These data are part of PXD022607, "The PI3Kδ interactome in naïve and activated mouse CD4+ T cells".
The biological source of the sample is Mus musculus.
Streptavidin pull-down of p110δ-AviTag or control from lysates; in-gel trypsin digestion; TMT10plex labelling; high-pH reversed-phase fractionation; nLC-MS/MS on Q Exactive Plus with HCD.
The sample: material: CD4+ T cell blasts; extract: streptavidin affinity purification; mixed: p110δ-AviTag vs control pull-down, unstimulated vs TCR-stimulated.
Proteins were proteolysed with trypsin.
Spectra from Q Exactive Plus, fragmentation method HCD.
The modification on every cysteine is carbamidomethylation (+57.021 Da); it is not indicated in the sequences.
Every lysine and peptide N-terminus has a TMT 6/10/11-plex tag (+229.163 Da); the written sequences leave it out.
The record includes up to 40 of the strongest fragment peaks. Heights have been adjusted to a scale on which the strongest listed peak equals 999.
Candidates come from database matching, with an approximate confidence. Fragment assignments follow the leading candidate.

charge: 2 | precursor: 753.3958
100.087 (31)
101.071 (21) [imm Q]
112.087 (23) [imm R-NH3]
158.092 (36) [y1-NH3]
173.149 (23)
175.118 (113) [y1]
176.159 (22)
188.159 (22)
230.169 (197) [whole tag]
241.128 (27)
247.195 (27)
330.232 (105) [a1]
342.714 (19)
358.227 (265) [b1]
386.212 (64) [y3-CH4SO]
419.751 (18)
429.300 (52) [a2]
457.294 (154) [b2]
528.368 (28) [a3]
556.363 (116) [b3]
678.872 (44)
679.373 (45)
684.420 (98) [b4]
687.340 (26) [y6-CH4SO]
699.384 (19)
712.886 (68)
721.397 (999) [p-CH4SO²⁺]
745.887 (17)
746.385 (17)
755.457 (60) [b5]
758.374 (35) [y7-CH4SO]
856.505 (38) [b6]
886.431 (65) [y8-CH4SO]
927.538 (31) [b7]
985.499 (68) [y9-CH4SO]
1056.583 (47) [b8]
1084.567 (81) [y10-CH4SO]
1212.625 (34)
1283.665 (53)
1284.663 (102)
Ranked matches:
1. QVVQATAEQM(+15.99)R	99%
Matched intensity: 82% | Bond coverage: 9 of 10 | From protein: Ubiquitin-associated protein 2 (Ubap2, Q91VX2) | Position in protein: 30-40